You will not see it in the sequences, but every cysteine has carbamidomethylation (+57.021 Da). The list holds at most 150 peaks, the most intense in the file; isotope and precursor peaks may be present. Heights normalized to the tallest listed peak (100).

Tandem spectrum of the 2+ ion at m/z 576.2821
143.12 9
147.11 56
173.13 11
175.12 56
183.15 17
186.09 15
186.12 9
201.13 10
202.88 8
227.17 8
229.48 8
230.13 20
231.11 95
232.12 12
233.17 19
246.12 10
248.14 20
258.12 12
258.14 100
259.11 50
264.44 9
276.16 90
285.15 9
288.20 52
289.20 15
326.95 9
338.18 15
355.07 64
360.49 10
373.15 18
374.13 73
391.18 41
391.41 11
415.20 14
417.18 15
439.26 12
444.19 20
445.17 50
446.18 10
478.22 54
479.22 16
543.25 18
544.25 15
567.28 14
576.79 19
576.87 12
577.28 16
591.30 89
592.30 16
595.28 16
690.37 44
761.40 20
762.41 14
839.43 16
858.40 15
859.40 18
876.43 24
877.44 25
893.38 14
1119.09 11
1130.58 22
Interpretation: QFDAVLSDEK 99%
Calculated mass: 1150.5506 Da | Order taken from the database: Q1-D3
Annotated peaks: 258.14 y2-H2O+, 276.16 y2+, 591.30 y5+, 374.13 b3-NH3+, 147.11 y1+, 478.22 y4+, 259.11 b2-NH3+, 445.17 b4-NH3+, 690.37 y6+, 391.18 y3+, 876.43 b8+, 761.40 y7+, 248.14 a2+, 444.19 b4-H2O+, 543.25 b5-H2O+, 373.15 b3-H2O+, 859.40 y8-NH3+, 592.30 y5+ isotope, 479.22 y4+ isotope, 858.40 b8-H2O+, 567.28 prec-H2O++, 258.12 b2-H2O+, 173.13 int. LS-CO, 446.18 b4-NH3+ isotope, 201.13 int. LS

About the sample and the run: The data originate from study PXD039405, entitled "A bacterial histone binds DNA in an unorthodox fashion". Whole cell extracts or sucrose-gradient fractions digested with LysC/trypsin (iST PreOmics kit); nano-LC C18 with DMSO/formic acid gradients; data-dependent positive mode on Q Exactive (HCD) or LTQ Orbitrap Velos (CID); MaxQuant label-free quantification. Sample conditions: organism: Bdellovibrio bacteriovorus; material: cells; extract: whole cell extract; method: Q Exactive, HCD, 120 min gradient. Enzyme: trypsin. Fragmentation mode: HCD.